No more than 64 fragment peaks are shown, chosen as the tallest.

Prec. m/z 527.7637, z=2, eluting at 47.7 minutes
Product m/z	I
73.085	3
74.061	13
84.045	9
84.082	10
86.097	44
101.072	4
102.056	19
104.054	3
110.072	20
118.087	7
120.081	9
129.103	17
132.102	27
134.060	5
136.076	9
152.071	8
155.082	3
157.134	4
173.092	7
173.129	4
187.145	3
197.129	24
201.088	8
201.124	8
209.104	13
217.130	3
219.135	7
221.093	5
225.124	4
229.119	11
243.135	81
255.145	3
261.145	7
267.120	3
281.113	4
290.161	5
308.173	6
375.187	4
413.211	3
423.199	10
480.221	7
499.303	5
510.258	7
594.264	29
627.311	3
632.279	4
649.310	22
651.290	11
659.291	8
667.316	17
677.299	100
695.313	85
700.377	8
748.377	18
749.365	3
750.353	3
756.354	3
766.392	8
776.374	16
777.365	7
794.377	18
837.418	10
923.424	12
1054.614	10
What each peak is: y1 +L at 132.102, y2 +E at 261.145, b2 +HA at 209.104, b3 +V at 308.173, b4 +D at 423.199, b5 +G at 480.221, b6 +N at 594.264, b7 +T at 695.313, b8 +V at 794.377, b9 +E at 923.424, y2-H2O at 243.135, b3-H2O at 290.161, b7-H2O at 677.299, b8-H2O at 776.374, a7 at 667.316, int(TV-CO) at 173.129, int(TV) at 201.124, int(VE) at 229.119, imm(T) at 74.061, imm(E-H2O) at 84.045, imm(L/I) at 86.097, imm(E) at 102.056, imm(H) at 110.072
Sequence: HAVDGNTVEL, probability 0.99
Molecular formula: C44H71N13O17
Monoisotopic mass: 1053.5091 Da
Explained intensity: 66%
Bond coverage: 8 of 9
Protein match: Heterogeneous nuclear ribonucleoprotein A0 (HNRNPA0, Q13151)
Organism: Homo sapiens

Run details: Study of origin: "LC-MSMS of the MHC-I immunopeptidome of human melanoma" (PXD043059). Biological source: Homo sapiens. Experimental condition: extract: MHC class I immunoprecipitated peptides. Sample preparation did not include digestion with a protease. The measurements were made on orbitrap.